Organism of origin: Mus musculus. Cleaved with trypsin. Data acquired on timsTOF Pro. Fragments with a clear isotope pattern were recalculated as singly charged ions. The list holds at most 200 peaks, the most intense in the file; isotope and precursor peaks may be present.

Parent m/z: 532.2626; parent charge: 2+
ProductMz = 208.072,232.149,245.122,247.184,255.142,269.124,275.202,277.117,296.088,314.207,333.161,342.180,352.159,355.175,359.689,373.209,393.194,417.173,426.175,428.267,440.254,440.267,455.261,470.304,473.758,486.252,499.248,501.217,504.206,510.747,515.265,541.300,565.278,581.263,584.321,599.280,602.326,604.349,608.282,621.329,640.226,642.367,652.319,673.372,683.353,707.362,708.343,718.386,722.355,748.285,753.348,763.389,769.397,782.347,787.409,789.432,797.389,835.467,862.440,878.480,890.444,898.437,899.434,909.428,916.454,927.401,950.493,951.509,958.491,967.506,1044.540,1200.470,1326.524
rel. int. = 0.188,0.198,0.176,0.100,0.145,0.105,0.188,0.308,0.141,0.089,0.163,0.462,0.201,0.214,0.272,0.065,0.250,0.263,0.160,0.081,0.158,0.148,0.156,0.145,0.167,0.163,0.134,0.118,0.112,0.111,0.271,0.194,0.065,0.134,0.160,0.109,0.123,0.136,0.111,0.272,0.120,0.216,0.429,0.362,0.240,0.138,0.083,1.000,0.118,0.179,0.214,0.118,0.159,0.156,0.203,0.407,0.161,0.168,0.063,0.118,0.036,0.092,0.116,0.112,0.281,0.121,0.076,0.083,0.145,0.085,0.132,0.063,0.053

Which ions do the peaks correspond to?
255.14: y2 | 342.18: y3 | 455.26: y4 | 602.33: y5 | 673.37: y6 | 787.41: y7 | 916.45: y8 | 277.12: b2 | 722.36: b6 | 584.32: y5-H2O | 769.40: y7-H2O | 898.44: y8-H2O | 899.43: y8-NH3

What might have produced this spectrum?
FENAFLSHV
Probability: 99%